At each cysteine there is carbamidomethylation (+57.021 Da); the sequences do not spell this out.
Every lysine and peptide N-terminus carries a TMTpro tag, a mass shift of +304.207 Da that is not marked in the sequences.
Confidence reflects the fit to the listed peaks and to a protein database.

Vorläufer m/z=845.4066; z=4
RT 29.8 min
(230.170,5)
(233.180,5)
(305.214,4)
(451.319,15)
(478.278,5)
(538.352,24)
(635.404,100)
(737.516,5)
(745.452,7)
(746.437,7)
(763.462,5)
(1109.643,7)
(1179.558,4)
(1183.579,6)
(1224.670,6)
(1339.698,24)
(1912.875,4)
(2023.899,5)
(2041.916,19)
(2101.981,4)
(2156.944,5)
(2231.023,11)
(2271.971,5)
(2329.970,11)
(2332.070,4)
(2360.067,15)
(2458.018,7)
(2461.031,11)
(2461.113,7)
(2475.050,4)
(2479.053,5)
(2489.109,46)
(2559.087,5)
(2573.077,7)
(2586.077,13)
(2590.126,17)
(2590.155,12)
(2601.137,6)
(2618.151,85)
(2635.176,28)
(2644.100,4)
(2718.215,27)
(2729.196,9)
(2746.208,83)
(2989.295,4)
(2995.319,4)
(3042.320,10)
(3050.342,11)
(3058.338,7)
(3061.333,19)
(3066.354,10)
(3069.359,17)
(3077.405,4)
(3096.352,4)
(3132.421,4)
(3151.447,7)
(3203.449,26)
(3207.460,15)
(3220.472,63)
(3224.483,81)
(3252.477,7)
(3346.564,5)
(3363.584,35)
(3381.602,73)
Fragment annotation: 305.214 (whole tag); 451.319 (y1+); 538.352 (y2+); 635.404 (y3+); 737.516 (b1+); 745.452 (y4-H2O+); 746.437 (y4-NH3+); 763.462 (y4+); 1109.643 (b5+); 1224.670 (b6+); 1339.698 (b7+)
Leading candidate: KAGEDDDERECGEEEEEQPSK, 0.90
Elemental formula: C119[13C]21H223N31[15N]6O56S | Monoisotopic mass: 3377.5987 Da | Precursor error: -0.4 ppm | Backbone bonds with an ion: 8 of 20 | Source protein: Spliceosome associated factor 3, U4/U6 recycling protein (Sart3, D3ZAS8) | Protein positions: 640-660 | Species: Rattus norvegicus | Observed mass: 3377.597 Da

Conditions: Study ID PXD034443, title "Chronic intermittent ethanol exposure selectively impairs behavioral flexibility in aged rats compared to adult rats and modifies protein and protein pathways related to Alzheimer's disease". In terms of species, the sample is from Rattus norvegicus. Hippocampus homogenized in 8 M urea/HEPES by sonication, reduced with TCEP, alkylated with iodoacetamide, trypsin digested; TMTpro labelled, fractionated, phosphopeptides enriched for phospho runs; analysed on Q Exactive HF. Digestion protease: trypsin. Source instrument: Q Exactive HF.